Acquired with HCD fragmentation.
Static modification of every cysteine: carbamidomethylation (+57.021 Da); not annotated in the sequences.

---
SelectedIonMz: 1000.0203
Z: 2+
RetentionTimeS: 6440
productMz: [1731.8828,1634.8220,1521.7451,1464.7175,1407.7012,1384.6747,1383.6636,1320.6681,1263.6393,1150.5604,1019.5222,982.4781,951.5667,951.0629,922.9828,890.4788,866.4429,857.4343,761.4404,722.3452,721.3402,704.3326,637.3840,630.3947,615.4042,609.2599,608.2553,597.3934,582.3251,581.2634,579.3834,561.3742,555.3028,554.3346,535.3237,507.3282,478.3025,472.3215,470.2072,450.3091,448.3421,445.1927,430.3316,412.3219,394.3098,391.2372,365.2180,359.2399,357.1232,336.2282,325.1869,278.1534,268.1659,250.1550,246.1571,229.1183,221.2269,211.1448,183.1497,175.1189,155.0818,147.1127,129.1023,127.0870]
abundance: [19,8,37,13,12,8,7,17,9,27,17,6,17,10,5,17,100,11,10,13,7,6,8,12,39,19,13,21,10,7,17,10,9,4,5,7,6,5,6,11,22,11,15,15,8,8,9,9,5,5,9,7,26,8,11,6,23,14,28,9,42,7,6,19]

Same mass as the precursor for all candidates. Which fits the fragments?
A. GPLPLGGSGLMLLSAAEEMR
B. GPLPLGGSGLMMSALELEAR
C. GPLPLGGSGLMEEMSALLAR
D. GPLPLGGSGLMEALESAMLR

C, sequence GPLPLGGSGLMEEMSALLAR. b and y ions matched in the spectrum: 17 for A, 18 for B, 23 for C and 18 for D.

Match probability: 0.99
Peak annotations:
- 127.09: a2
- 155.08: b2
- 175.12: y1
- 183.15: internal-PL-CO
- 211.14: internal-PL
- 246.16: y2
- 250.16: b3-H2O
- 268.17: b3
- 325.19: internal-PLGG
- 359.24: y3
- 365.22: b4
- 450.31: a5
- 472.32: y4
- 478.30: b5
- 507.33: a6
- 535.32: b6
- 630.39: y6
- 761.44: y7
- 857.43: y17-H2O(2+)
- 866.44: y17(2+)
- 890.48: y8
- 922.98: y18(2+)
- 1019.52: y9
- 1150.56: y10
- 1263.64: y11
- 1320.67: y12
- 1407.70: y13
- 1464.72: y14
- 1521.75: y15
- 1634.82: y16
- 1731.88: y17